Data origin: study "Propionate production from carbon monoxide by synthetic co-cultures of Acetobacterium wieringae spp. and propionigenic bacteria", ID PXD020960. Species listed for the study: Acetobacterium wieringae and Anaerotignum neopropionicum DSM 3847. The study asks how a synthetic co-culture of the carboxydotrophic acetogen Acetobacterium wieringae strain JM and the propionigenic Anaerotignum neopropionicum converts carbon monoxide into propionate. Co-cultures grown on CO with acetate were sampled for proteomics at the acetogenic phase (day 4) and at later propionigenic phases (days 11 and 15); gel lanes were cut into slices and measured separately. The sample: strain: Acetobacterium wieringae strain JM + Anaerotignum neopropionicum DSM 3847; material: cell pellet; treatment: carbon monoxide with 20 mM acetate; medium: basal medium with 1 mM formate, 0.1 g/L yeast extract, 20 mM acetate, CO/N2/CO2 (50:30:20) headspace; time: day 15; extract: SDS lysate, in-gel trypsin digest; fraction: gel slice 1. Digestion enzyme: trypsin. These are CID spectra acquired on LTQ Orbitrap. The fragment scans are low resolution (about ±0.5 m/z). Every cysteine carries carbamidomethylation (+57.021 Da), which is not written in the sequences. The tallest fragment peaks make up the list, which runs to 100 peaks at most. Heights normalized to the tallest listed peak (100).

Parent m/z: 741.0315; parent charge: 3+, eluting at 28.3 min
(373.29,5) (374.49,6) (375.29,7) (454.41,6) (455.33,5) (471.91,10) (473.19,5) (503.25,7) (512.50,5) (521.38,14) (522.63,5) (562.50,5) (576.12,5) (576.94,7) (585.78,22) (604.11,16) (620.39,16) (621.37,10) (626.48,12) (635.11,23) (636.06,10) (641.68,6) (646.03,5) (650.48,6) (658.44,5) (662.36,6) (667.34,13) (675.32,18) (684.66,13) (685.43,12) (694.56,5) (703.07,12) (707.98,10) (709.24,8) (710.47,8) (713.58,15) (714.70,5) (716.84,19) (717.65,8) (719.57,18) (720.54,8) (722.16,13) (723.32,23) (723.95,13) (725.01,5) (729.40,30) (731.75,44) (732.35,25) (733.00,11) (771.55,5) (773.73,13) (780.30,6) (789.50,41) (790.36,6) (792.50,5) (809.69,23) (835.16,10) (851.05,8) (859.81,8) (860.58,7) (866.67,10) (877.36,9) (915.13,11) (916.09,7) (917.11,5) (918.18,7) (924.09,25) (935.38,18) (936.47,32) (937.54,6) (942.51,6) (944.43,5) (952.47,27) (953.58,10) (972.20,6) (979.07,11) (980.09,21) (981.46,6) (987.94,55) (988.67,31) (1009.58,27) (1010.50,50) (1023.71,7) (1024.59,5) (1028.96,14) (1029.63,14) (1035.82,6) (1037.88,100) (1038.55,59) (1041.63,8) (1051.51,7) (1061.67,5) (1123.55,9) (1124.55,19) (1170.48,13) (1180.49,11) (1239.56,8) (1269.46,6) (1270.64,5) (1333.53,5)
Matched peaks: y_3+ = 375.29, b_9++ = 471.91, y_4+ = 503.25, b_10++ = 521.38, b_11++ = 585.78, b_12-H2O++ = 626.48, y_6+ = 675.32, b_13-H2O++ or y_19+++ = 707.98, b_13++ = 716.84, b_14++ = 773.73, y_7+ = 789.50, y_7+ iso1 = 790.36, b_15++ or y_14++ = 809.69, b_16-H2O++ = 851.05, y_15++ = 866.67, b_17-H2O++ = 915.13, b_17++ = 924.09, y_8-NH3+ or y_17-H2O++ = 935.38, b_9+ = 942.51, y_17++ = 944.43, y_8+ = 952.47, y_8+ iso1 = 953.58, y_18++ = 987.94, b_18++ = 988.67, b_19++ = 1037.88, b_10+ = 1041.63, y_9+ = 1051.51, y_19++ = 1061.67, b_11+ = 1170.48, y_10+ = 1180.49, b_12+ = 1269.46, b_12+ iso1 = 1270.64
Call: VM(ox)SGVLDHSVEVYNATQEVK (confidence 99%)
Modifications: oxidation on M2
Theoretical neutral mass: 2220.0732 Da
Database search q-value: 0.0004
Observed mass: 2220.073 Da